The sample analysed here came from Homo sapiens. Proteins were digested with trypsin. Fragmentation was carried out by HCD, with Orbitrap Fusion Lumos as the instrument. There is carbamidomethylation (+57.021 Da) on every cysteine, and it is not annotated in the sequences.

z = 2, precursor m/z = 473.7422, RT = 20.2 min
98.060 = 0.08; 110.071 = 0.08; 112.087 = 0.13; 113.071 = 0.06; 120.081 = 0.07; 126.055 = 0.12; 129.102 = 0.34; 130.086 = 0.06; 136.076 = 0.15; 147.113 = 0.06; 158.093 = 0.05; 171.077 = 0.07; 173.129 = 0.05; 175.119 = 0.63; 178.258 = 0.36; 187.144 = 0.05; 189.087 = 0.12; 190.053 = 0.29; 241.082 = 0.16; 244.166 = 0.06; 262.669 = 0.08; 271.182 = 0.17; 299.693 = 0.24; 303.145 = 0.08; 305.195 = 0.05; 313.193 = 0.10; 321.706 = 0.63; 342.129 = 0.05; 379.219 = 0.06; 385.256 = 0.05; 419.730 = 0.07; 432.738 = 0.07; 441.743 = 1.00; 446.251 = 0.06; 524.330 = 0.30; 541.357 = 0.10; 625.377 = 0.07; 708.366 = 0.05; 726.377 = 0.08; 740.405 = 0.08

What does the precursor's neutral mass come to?
By the relation M = (m/z − 1.00728) × 2, M is 945.470 Da.

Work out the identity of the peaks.
* 112.087 = immonium R-17
* 158.093 = y1-17
* 175.119 = y1
* 190.053 = b1
* 241.082 = b2-64
* 262.669 = y4-17^2+
* 271.182 = y4^2+
* 313.193 = y5-17^2+
* 321.706 = y5^2+
* 342.129 = b3-64
* 379.219 = y6^2+
* 441.743 = precursor-64^2+
* 524.330 = y4-17
* 541.357 = y4
* 625.377 = y5-17
* 708.366 = b6-64
* 740.405 = y6-17

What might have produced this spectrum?
(ac)-M(ox)DTPLRR 0.99

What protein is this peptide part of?
Coiled-coil domain-containing protein 86 (CCDC86, Q9H6F5), residues 1 to 7.

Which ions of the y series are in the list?
y1, y4, y5 and y6.

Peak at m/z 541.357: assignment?
m/z 541.357 = y4; the last 4 residues (PLRR), charge 1+.

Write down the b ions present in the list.
b1.